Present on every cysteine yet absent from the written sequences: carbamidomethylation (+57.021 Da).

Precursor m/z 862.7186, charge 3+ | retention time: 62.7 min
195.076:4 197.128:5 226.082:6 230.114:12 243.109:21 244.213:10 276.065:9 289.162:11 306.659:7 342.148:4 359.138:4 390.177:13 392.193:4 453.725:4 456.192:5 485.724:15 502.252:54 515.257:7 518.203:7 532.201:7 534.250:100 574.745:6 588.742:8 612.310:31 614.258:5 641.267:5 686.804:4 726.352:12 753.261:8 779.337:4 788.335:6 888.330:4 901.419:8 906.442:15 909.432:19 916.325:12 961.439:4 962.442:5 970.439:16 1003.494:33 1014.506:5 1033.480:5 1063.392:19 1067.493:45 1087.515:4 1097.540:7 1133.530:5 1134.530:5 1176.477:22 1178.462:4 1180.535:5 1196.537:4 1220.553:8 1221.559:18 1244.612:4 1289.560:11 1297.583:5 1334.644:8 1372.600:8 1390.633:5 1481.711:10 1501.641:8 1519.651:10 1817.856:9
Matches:
#1 CDPQDHYFLLTEPPM[Oxidation]NPPENR (confident, 99%)
Modifications: oxidation on M15
Chemical formula: C112H164N30O37S2
Calculated mass: 2585.1315 Da
Precursor error: +1.0 ppm
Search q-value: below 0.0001
Protein: Actin-related protein 3, putative (EHI_198930, C4LWT9)
Residues: 98-118
Species: Entamoeba histolytica
Precursor neutral mass: 2585.134 Da
Assigned peaks:
y9^2+	534.250
y9-64^2+	502.252
y9	1067.493
y9-64	1003.494
y5	612.310
b9	1176.477
b8	1063.392
y8	970.439
y8^2+	485.724
y8-64	906.442
y6	726.352
b7	916.325
b10	1289.560
y2	289.162
b12	1519.651
b2	276.065
b9^2+	588.742
b12-18	1501.641
b6	753.261
b11-18	1372.600
b8^2+	532.201
y5^2+	306.659
y4	515.257
int(PQDHYF)	788.335
y11	1297.583
int(PQDHY)	641.267
int(PPM[Oxidation]N)	456.192
y10	1196.537
b11-18^2+	686.804
int(PM[Oxidation]N)	359.138
y8-64^2+	453.725
a7	888.330
int(PPM[Oxidation])	342.148

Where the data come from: Species: Entamoeba histolytica HM-1:IMSS. Sample details: strain: HM-1:IMSS; material: trophozoites; genotype: empty vector (pEhEx-HA mock); treatment: DSP crosslinking; medium: BIS medium; extract: anti-HA co-immunoprecipitation eluate. Cleaved with trypsin. Measurements were performed with Orbitrap Fusion Lumos as the instrument.